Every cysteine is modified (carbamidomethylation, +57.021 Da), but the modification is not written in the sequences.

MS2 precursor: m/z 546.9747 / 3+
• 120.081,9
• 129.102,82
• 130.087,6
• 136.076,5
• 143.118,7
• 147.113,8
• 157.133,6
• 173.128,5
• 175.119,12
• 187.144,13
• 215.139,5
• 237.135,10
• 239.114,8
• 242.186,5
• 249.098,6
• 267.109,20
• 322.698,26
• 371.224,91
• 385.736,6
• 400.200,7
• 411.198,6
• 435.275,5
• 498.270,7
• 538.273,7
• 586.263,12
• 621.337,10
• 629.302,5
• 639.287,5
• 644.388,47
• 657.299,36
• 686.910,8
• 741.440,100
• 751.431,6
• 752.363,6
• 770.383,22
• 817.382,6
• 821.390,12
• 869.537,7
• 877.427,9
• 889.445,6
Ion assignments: y1+ +R (175.119), y5+ (644.388), y5++ (322.698), y6+ +P (741.440), y6++ (371.224), y7+ +K (869.537), y7++ (435.275), y12++ (686.910), y13++ +E (751.431), b2+ +HE (267.109), b5+ +TFA (586.263), b6+ +A (657.299), b7+ +L (770.383), b9++ +KP (498.270), b2-H2O+ (249.098), b6-H2O+ (639.287), a2+ (239.114), a6+ (629.302), internal LK (242.186), imm F (120.081)
Interpretation: HETFAALKPPFKPR
Confidence: 99%
Formula: C78H119N21O18; Calculated monoisotopic mass: 1637.9042 Da; Bonds covered: 8 of 13; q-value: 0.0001; Precursor neutral mass: 1637.902 Da; Stretches of unproven order: T3-A5, P10-P13

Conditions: The sample originates from Methylocystis hydrogenophila. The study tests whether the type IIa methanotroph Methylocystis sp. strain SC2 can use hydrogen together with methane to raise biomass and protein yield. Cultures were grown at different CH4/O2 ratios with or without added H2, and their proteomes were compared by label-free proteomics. Sample details: strain: SC2; material: cells. enzyme=trypsin. Instrument | Q Exactive.